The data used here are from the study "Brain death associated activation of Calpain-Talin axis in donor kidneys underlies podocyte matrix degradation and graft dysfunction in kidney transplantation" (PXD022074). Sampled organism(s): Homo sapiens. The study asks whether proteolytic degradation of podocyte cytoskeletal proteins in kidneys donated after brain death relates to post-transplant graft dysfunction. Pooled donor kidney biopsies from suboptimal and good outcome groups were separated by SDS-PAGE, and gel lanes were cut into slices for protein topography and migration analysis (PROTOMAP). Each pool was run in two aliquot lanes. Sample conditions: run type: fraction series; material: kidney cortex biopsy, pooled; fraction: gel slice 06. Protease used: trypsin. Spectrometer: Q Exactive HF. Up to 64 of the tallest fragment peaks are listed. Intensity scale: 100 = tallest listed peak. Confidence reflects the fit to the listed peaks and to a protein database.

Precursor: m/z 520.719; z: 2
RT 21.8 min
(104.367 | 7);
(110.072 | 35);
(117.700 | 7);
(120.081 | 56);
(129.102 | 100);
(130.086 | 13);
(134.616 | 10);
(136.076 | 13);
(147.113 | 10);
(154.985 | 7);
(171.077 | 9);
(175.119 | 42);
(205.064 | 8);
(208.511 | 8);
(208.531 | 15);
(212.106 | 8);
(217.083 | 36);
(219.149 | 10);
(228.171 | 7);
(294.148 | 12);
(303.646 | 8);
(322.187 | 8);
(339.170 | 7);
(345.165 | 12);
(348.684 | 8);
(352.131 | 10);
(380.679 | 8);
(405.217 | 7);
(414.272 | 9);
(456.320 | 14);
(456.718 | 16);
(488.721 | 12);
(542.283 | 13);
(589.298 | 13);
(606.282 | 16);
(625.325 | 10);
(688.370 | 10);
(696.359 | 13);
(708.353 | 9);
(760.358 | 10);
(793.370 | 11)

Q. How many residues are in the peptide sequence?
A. Number of residues: 8.

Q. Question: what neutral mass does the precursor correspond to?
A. 1039.423 Da. Working: subtract the proton mass 1.00728 from the m/z, then multiply by 2.

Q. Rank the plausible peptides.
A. TDAM[Oxidation]HM[Oxidation]FR
Confidence in the match: good
Could also be: none found

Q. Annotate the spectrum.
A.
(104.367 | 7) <?>;
(110.072 | 35) <H immonium>;
(117.700 | 7) <?>;
(120.081 | 56) <F immonium>;
(129.102 | 100) <?>;
(130.086 | 13) <?>;
(134.616 | 10) <?>;
(136.076 | 13) <?>;
(147.113 | 10) <?>;
(154.985 | 7) <?>;
(171.077 | 9) <?>;
(175.119 | 42) <y1>;
(205.064 | 8) <?>;
(208.511 | 8) <?>;
(208.531 | 15) <?>;
(212.106 | 8) <?>;
(217.083 | 36) <b2>;
(219.149 | 10) <?>;
(228.171 | 7) <?>;
(294.148 | 12) <?>;
(303.646 | 8) <y4^2+>;
(322.187 | 8) <y2>;
(339.170 | 7) <?>;
(345.165 | 12) <?>;
(348.684 | 8) <?>;
(352.131 | 10) <?>;
(380.679 | 8) <?>;
(405.217 | 7) <?>;
(414.272 | 9) <?>;
(456.320 | 14) <?>;
(456.718 | 16) <?>;
(488.721 | 12) <precursor-CH4SO^2+>;
(542.283 | 13) <y4-CH4SO>;
(589.298 | 13) <?>;
(606.282 | 16) <y4>;
(625.325 | 10) <?>;
(688.370 | 10) <?>;
(696.359 | 13) <?>;
(708.353 | 9) <?>;
(760.358 | 10) <y6-CH4SO>;
(793.370 | 11) <?>

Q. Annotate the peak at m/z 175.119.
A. m/z 175.119 is identified as y1, representing the last residue (R), charge 1+.

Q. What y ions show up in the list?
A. y1, y2 and y4.

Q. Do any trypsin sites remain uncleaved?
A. Missed sites: 0.

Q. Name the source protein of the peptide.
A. Sodium/mannose cotransporter SLC5A10 (SLC5A10, A0PJK1), residues 247 to 254.